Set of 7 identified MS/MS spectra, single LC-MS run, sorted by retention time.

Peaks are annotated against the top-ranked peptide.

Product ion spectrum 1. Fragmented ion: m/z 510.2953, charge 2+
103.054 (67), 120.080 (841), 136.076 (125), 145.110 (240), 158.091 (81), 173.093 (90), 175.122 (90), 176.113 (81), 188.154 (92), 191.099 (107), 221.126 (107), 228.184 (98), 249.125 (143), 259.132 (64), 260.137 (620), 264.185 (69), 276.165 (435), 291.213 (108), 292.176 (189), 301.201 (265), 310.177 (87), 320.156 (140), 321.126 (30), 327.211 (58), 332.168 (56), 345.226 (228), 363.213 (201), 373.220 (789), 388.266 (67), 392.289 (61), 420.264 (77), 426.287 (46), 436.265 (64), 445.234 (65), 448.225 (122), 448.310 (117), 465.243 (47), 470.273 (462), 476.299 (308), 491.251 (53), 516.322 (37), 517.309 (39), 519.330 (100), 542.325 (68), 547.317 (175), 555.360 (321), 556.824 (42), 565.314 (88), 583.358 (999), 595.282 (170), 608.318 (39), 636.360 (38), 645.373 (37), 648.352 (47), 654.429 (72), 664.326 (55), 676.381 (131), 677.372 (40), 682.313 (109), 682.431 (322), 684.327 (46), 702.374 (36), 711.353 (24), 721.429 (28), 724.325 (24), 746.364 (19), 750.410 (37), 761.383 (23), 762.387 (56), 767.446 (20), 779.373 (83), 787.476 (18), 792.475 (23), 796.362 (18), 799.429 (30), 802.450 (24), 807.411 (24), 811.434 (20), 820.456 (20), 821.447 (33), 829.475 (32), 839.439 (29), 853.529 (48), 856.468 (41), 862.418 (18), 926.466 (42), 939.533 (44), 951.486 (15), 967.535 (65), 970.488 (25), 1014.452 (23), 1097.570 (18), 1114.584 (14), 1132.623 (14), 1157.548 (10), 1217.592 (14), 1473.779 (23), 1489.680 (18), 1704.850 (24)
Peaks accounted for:
y2 +TA	191.099
b1 +(+144.10)-D	260.137
b2 +I	373.220
b3 +P	470.273
b4 +I	583.358
b5 +V	682.431
y2-H2O	173.093
y3-H2O	320.156
a2	345.226
a4	555.360
a5	654.429
FT internal	249.125
imm. F	120.080
whole tag	145.110
Leading candidate: (+144.10)-DIPIVFTA, probability 95%
Matched intensity: 49%
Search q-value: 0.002
Observed mass: 1018.576 Da

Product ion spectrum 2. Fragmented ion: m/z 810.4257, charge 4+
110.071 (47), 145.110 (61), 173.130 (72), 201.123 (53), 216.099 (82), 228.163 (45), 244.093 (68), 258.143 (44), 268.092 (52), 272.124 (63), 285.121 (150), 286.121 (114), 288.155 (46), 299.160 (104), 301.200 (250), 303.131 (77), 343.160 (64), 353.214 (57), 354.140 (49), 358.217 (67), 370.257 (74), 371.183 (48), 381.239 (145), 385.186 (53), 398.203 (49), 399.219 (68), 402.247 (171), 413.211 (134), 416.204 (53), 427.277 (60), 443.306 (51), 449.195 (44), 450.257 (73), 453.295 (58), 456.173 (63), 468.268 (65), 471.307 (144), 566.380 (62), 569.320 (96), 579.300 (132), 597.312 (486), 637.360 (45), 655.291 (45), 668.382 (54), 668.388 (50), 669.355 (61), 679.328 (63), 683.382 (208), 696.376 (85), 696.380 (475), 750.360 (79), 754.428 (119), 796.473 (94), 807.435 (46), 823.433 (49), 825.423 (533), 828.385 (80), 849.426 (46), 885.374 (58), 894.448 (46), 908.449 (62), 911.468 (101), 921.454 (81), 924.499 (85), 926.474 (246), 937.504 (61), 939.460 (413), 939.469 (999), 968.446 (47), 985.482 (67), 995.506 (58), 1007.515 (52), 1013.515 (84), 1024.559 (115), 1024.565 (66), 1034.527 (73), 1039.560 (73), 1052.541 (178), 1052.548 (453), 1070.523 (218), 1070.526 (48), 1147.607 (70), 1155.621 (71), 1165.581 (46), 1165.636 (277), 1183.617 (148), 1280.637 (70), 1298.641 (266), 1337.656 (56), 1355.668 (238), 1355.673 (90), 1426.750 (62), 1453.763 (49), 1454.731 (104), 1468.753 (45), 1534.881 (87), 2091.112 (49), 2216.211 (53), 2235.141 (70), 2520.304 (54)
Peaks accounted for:
b2 +(+144.10)-VH	381.239
b3 +S	468.268
b4 +E	597.312
b4++	299.160
b5 +V	696.380
b6 +E	825.423
b6++	413.211
b7 +N	939.469
b8 +I	1052.548
b9 +L	1165.636
b11 +PK(+144.10)	1534.881
b14++ +TPD	924.499
b17 +AGD	2091.112
b19 +SG	2235.141
b22 +LDG	2520.304
b27+++	1007.515
y2-H2O	201.123
y3-H2O	288.155
b3-H2O	450.257
b4-H2O	579.300
b7-H2O	921.454
b8-H2O	1034.527
b9-H2O	1147.607
a4	569.320
a5	668.388
a7	911.468
a8	1024.559
SQ internal	216.099
EN internal	244.093
SGL internal	258.143
DGV internal	272.124
SQS-H2O internal	285.121
SQS internal	303.131
VEN internal	343.160
HSE internal	354.140
PK(+144.10) internal	370.257
PK(+144.10)T-H2O internal	453.295
PDAGD internal	456.173
PK(+144.10)T internal	471.307
PK(+144.10)TPD internal	683.382
imm. H	110.071
whole tag	145.110
Leading candidate: (+144.10)-VHSEVENILPK(+144.10)TPDAGDSGLDGVVSQSLS, probability 99%
Matched intensity: 54%
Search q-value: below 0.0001
Observed mass: 3237.674 Da

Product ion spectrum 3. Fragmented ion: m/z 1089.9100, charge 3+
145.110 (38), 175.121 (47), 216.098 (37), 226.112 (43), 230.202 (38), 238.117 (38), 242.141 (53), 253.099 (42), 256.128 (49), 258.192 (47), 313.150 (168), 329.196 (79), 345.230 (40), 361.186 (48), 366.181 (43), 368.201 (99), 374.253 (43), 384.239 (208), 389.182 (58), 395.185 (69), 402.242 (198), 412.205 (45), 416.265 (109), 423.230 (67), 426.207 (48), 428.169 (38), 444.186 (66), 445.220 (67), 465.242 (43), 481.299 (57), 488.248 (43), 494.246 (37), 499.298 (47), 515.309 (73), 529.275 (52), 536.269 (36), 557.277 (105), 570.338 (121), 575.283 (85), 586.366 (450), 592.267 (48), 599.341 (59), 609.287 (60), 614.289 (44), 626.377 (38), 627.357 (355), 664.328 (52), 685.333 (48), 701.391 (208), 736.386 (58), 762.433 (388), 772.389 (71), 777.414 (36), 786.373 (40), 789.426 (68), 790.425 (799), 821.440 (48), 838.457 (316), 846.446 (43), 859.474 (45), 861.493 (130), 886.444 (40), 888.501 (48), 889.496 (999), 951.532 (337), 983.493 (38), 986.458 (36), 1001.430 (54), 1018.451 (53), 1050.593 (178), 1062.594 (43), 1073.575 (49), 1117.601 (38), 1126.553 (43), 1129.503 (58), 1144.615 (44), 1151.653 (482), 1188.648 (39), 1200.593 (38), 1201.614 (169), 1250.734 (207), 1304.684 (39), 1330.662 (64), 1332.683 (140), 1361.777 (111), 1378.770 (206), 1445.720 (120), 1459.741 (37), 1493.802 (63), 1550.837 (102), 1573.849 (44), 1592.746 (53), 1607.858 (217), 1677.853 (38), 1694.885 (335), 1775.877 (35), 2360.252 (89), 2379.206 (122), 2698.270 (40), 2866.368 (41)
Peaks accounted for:
y1 +R	175.121
y3 +AV	345.230
y4 +A	416.265
y6 +AV	586.366
y7 +D	701.391
y8 +H	838.457
y9 +L	951.532
y10 +V	1050.593
y11 +T	1151.653
y12 +V	1250.734
y13 +Q	1378.770
y14 +D	1493.802
y15 +G	1550.837
y16 +G	1607.858
y17 +S	1694.885
y24	2379.206
b1 +(+144.10)-I	258.192
b3 +GS	402.242
b4 +P	499.298
b5 +A	570.338
b6 +G	627.357
b7 +Y	790.425
b8 +V	889.496
b10 +PS	1073.575
b11 +A	1144.615
b12 +G	1201.614
b13 +M	1332.683
y8-NH3	821.440
y13-NH3	1361.777
y17-NH3	1677.853
b3-H2O	384.239
b4-H2O	481.299
a1	230.202
a3	374.253
a8	861.493
a13	1304.684
QS internal	216.098
SPA-H2O internal	238.117
SPA internal	256.128
GSPA internal	313.150
PAGY internal	389.182
VLHD internal	465.242
PAGYV internal	488.248
PSAGML internal	557.277
whole tag	145.110
Leading candidate: (+144.10)-IGSPAGYVPSAGMLQSGGDQVTVLHDAVAAVR, probability 99%
Matched intensity: 70%
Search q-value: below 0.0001
Observed mass: 3266.708 Da

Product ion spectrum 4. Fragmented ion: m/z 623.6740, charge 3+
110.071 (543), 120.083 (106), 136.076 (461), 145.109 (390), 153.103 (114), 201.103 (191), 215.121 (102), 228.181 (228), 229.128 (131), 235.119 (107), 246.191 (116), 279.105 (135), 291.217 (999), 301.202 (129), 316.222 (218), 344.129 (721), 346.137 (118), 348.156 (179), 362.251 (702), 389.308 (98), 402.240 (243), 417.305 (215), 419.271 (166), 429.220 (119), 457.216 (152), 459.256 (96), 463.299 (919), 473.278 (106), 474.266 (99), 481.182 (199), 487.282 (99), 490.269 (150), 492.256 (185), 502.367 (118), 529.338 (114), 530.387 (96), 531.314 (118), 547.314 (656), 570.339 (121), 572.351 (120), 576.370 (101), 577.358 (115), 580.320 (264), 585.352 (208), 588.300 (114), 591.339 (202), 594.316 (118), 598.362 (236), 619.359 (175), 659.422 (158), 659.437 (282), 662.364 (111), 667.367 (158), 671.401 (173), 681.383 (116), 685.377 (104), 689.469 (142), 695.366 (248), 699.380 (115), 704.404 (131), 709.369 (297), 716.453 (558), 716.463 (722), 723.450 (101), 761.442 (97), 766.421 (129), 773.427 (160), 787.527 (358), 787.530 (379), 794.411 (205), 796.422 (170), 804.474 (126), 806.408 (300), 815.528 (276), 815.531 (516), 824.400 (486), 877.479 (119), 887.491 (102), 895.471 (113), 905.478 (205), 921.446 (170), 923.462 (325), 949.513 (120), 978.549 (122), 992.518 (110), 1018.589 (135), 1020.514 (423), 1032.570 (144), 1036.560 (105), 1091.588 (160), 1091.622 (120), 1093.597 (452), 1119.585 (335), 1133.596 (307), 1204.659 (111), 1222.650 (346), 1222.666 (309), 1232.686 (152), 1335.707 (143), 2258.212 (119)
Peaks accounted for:
y1 +K(+144.10)	291.217
y2 +A	362.251
y5 +AGE	619.359
y6 +F	766.421
b3 +(+144.10)-AEF	492.256
b5 +VL	704.404
y3-H2O	473.278
y3-NH3	474.266
b6-H2O	773.427
b10-H2O	1232.686
imm. F	120.083
whole tag	145.109
Leading candidate: (+144.10)-AEFVLSIAQFAGEAK(+144.10), probability 90%
Matched intensity: 15%
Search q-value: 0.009
Observed mass: 1868.000 Da
Probable co-eluting peptide: (+144.10)-K(+144.10)LEGVYDEIVDSGYK(+144.10)EPVIHPMDLLTAK(+144.10) (6+), giving y3 463.299, b2 530.387, b3 659.437, y5 689.469, b4 716.453, b8 1222.650

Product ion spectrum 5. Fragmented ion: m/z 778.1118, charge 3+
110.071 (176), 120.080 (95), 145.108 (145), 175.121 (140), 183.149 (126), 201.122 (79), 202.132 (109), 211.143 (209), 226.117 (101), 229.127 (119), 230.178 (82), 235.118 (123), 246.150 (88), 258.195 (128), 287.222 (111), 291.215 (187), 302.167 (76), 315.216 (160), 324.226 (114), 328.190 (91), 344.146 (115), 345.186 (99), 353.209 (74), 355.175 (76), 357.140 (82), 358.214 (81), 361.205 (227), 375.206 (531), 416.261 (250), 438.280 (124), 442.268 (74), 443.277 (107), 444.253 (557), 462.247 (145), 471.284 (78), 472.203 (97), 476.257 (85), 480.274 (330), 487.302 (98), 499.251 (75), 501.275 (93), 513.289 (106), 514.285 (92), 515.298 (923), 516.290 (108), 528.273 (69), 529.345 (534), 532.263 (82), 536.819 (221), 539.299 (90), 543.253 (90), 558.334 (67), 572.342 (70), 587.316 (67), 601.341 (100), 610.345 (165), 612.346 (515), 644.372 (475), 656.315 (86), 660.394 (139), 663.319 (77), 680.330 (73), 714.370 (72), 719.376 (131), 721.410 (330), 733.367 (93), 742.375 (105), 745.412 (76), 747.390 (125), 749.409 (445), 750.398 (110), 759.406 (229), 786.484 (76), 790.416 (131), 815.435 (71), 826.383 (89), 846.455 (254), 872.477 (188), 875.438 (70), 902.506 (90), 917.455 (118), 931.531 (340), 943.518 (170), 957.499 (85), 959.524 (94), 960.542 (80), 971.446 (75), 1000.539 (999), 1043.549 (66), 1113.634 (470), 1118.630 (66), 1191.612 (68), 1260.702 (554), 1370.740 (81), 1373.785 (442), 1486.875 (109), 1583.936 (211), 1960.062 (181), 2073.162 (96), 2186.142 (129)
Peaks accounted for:
y1 +R	175.121
y4 +AVA	416.261
y5 +I	529.345
y6 +D	644.372
y7 +D	759.406
y8 +L	872.477
y9 +A	943.518
y10 +G	1000.539
y11 +I	1113.634
y12 +F	1260.702
y13 +L	1373.785
y14 +L	1486.875
y15 +P	1583.936
b1 +(+144.10)-G	202.132
b2 +I	315.216
b3 +E	444.253
b4 +A	515.298
b5 +P	612.346
b6 +H	749.409
b6++	375.206
b7 +P	846.455
b8++ +L	480.274
b9++ +L	536.819
b10++ +F	610.345
b16++	902.506
y2-NH3	229.127
y7-NH3	742.375
b10-H2O++	601.341
a2	287.222
a4	487.302
a6	721.410
PL-CO internal	183.149
PL internal	211.143
PH internal	235.118
LDD internal	344.146
imm. H	110.071
imm. F	120.080
whole tag	145.108
Leading candidate: (+144.10)-GIEAPHPLLFIGALDDIAVAR, probability 99%
Matched intensity: 64%
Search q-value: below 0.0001
Observed mass: 2331.314 Da

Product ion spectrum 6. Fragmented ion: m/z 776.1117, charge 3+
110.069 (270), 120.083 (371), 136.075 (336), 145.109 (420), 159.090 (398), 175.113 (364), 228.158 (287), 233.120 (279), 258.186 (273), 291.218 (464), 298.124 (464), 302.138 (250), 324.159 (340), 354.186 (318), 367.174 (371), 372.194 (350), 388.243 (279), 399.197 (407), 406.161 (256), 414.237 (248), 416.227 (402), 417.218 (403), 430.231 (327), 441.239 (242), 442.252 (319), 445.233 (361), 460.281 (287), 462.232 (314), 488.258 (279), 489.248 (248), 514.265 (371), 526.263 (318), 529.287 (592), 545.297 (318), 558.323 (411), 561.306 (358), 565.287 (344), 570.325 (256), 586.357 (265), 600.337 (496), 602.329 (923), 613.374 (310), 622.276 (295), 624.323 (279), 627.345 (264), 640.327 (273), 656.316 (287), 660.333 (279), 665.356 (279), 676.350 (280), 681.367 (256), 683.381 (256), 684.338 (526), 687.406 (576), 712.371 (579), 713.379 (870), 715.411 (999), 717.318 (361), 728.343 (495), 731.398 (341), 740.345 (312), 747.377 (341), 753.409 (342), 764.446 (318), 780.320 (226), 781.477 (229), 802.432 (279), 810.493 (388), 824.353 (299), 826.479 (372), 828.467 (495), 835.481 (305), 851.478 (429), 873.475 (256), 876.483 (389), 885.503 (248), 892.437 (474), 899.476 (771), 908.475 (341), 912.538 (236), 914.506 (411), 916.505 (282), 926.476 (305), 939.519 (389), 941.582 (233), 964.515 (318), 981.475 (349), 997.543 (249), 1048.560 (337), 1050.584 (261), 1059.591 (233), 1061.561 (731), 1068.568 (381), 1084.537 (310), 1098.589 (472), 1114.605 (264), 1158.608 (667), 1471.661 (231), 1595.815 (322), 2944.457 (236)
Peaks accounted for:
y7	835.481
y8 +E	964.515
y9 +P	1061.561
y10 +P	1158.608
b4	545.297
b5 +G	602.329
b6 +L	715.411
b8 +LL	941.582
y5-NH3	600.337
b7-H2O	810.493
a3	460.281
imm. F	120.083
whole tag	145.109
Leading candidate: (+144.10)-LTEGGLLLLNPPEAFILESR, probability 90%
Matched intensity: 18%
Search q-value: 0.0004
Observed mass: 2325.313 Da

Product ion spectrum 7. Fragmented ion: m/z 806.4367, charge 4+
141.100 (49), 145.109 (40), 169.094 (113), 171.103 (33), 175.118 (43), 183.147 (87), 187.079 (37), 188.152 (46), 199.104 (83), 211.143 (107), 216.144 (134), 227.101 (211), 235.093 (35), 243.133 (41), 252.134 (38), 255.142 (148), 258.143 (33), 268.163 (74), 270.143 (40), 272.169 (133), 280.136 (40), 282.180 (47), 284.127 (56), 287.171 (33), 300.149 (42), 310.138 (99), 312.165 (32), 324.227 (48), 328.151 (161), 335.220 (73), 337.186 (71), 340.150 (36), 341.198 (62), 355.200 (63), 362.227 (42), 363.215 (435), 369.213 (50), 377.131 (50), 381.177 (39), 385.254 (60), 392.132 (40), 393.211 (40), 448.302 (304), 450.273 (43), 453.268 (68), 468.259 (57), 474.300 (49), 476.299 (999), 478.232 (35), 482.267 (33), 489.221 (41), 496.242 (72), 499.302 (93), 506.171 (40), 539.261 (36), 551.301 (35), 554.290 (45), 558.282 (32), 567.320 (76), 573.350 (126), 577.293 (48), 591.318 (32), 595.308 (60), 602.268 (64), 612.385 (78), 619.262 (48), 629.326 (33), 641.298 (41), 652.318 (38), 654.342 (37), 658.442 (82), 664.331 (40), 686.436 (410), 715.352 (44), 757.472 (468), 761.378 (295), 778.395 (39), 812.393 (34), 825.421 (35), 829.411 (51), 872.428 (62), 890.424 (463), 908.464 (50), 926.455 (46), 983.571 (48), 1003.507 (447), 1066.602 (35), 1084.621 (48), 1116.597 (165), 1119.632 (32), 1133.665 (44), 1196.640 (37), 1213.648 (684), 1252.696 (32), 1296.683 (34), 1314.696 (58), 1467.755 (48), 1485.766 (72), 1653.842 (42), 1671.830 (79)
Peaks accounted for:
y1 +R	175.118
y2 +P	272.169
y3 +L	385.254
y4 +N	499.302
y5 +I	612.385
y6 +C(+45.99)	761.378
y7 +E	890.424
y8 +I	1003.507
y9 +L	1116.597
y10 +P	1213.648
y11 +T	1314.696
y13 +GN	1485.766
y15 +GE	1671.830
b1 +(+144.10)-A	216.144
b2 +F	363.215
b3 +L	476.299
b4 +P	573.350
b5 +L	686.436
b6 +A	757.472
b8 +PE	983.571
b9 +T	1084.621
b11 +PA	1252.696
y2-NH3	255.142
y4-NH3	482.267
y7-H2O	872.428
y10-NH3	1196.640
y11-H2O	1296.683
y13-H2O	1467.755
y15-H2O	1653.842
b9-H2O	1066.602
a1	188.152
a2	335.220
a3	448.302
a5	658.442
LP internal	211.143
PE internal	227.101
IE internal	243.133
TPA-H2O internal	252.134
AVS internal	258.143
TPA internal	270.143
PLA internal	282.180
PET-H2O internal	310.138
LPL internal	324.227
PET internal	328.151
PAVS internal	355.200
TPAV internal	369.213
C(+45.99)IN internal	377.131
IEC(+45.99) internal	392.132
PLIE internal	453.268
PETPA internal	496.242
EC(+45.99)IN internal	506.171
PETPAV internal	595.308
PLIEC(+45.99) internal	602.268
PLIEC(+45.99)I internal	715.352
whole tag	145.109
Leading candidate: (+144.10)-AFLPLAPETPAVSLGEGNTPLIEC(+45.99)INLPR, probability 99%
Matched intensity: 79%
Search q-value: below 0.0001
Observed mass: 3221.718 Da

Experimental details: This one is from Acidithiobacillus ferrooxidans ATCC 53993. Sample conditions: strain: ATCC 53993; material: cells; itraq mix: control (114), adapted to 100 mM CdSO4 (115), 60 min shock in 75 mM CdSO4 (116). The digesting enzyme was trypsin. The experiment used TripleTOF 5600 as its mass spectrometer.